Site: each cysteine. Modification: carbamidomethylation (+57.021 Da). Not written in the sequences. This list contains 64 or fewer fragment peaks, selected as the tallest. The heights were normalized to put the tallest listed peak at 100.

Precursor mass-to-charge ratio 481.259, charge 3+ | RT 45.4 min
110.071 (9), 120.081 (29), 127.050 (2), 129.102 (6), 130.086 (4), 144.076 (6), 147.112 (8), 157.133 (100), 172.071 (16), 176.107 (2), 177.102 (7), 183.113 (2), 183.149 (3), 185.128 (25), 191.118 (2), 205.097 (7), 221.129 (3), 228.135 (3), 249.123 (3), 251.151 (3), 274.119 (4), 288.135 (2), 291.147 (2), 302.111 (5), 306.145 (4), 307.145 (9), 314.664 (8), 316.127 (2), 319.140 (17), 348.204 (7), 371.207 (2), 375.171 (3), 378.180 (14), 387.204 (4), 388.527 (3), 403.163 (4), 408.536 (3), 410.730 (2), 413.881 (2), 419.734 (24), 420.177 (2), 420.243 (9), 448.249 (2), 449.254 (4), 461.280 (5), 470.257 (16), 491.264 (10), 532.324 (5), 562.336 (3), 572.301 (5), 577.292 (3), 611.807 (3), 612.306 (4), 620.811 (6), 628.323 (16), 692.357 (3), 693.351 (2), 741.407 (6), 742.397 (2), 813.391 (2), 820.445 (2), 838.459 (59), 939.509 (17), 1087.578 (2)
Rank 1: ALNGFTPLHIACK
Confidence: 99%
Other possibilities: none
PTMs: only the fixed ones
Formula: C65H104N18O17S
Share of listed intensity explained: 83%
Bond coverage: 10 of 12
Measured neutral mass: 1440.755 Da
Peaks accounted for: 147.112 y1; 307.145 y2; 378.180 y3; 491.264 y4; 628.323 y5; 314.664 y5(2+); 741.407 y6; 371.207 y6(2+); 838.459 y7; 419.734 y7(2+); 939.509 y8; 470.257 y8(2+); 572.301 y10(2+); 185.128 b2; 129.102 y1-H2O; 130.086 y1-NH3; 620.811 y11-NH3(2+); 157.133 a2; 144.076 int. NG-CO; 172.071 int. NG; 177.102 int. GF-CO; 205.097 int. GF; 221.129 int. FT-CO; 228.135 int. LN; 249.123 int. FT; 251.151 int. LH; 288.135 int. GFT-H2O; 306.145 int. GFT; 319.140 int. NGF; 348.204 int. PLH; 532.324 int. PLHIA; 692.357 int. PLHIAC; 110.071 H immonium; 120.081 F immonium

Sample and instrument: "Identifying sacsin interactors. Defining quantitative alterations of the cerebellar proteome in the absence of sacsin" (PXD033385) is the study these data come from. Species listed for the study: Homo sapiens and Mus musculus. Conditions of this sample: strain: C57BL/6; material: cerebellum; genotype: wild type; extract: whole tissue lysate (8 M urea); method: Orbitrap Exploris 480. Peptides were generated by digestion with trypsin. Fragmentation type: HCD.